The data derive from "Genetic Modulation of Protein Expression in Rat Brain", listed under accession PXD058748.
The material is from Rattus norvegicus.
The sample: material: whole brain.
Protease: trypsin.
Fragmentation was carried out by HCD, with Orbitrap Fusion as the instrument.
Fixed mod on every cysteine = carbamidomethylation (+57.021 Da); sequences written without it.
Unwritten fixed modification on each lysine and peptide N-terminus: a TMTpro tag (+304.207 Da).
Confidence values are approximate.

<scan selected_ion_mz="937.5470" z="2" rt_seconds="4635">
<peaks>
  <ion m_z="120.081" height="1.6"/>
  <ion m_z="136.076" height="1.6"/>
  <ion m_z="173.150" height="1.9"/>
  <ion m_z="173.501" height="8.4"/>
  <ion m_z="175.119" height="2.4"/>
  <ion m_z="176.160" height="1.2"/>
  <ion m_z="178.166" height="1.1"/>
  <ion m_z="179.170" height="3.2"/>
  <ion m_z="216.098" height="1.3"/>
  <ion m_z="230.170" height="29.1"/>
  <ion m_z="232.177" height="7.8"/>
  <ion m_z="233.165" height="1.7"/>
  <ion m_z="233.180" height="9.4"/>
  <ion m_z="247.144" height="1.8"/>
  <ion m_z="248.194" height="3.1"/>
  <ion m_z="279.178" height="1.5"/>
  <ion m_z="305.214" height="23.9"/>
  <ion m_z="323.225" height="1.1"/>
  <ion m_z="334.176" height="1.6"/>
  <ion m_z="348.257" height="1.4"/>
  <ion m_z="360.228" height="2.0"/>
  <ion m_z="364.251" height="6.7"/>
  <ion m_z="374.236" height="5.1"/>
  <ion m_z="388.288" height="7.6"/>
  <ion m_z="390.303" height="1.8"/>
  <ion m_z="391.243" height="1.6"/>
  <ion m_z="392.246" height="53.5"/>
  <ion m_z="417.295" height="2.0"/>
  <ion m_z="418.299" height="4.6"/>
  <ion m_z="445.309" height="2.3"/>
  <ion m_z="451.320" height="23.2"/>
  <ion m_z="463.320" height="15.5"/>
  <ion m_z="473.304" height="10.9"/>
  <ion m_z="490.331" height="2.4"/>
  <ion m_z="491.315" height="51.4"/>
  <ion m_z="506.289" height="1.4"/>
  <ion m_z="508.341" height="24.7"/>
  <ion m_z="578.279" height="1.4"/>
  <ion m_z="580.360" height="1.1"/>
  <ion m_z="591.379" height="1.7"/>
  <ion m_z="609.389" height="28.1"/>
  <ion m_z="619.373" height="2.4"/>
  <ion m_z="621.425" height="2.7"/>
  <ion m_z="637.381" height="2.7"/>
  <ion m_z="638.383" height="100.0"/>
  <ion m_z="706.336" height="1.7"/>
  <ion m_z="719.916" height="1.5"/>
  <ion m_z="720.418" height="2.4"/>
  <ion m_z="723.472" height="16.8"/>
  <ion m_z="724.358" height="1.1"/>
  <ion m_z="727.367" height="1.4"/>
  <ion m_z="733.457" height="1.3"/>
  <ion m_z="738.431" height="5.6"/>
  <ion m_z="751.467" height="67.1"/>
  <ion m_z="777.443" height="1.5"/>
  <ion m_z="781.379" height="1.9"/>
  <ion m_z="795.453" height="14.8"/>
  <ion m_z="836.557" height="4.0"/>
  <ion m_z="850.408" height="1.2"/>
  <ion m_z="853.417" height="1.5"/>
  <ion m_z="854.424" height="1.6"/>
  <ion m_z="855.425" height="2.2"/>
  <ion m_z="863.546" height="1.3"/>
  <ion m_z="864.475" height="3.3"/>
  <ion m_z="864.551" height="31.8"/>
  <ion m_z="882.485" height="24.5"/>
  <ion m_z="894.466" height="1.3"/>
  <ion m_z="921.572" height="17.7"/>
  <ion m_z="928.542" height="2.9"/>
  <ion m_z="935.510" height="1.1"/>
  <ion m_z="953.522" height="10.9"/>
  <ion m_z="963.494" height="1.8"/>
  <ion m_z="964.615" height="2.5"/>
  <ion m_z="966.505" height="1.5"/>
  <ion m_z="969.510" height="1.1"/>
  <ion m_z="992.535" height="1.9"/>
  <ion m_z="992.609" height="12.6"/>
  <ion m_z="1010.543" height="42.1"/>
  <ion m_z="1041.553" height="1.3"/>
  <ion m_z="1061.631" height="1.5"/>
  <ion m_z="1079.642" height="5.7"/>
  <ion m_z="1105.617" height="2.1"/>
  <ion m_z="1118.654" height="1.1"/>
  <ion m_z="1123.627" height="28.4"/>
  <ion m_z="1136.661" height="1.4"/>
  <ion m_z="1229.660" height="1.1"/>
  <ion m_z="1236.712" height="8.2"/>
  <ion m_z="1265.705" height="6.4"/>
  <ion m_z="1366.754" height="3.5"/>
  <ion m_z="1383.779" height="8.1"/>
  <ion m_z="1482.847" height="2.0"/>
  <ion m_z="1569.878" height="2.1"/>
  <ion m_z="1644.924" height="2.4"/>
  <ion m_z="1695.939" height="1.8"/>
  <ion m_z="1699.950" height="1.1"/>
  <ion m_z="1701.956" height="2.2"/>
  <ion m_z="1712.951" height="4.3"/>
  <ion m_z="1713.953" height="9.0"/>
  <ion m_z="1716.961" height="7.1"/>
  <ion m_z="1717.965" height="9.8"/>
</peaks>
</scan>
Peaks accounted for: 451.320 = y1, 508.341 = y2, 609.389 = y3, 738.431 = y4, 795.453 = y5, 882.485 = y6, 953.522 = y7, 1010.543 = y8, 1123.627 = y9, 1236.712 = y10, 1383.779 = y11, 1482.847 = y12, 392.246 = b1, 491.315 = b2, 638.383 = b3, 751.467 = b4, 864.551 = b5, 921.572 = b6, 992.609 = b7, 1079.642 = b8, 1136.661 = b9, 1265.705 = b10, 1366.754 = b11, 490.331 = y2-H2O, 591.379 = y3-H2O, 720.418 = y4-H2O, 777.443 = y5-H2O, 864.475 = y6-H2O, 935.510 = y7-H2O, 992.535 = y8-H2O, 1105.617 = y9-H2O, 473.304 = b2-H2O, 733.457 = b4-H2O, 1061.631 = b8-H2O, 1118.654 = b9-H2O, 364.251 = a1, 463.320 = a2, 723.472 = a4, 836.557 = a5, 964.615 = a7, 928.542 = precursor-H2O 2+, 216.098 = int. GAS, 247.144 = int. VF, 360.228 = int. VFI, 120.081 = imm F, 305.214 = cleaved tag
Likeliest peptide: SVFILGASGETGK
Probability correct: 99%
Chemical formula: C72[13C]14H142N16[15N]4O25
Cleavages seen: 12 of 12
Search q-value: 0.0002
From protein: Protein HTATIP2 (Htatip2, B0BNF8)
Protein positions: 20-32
Species: Rattus norvegicus
Precursor neutral mass: 1873.079 Da
Order not fixed by the main ion series: none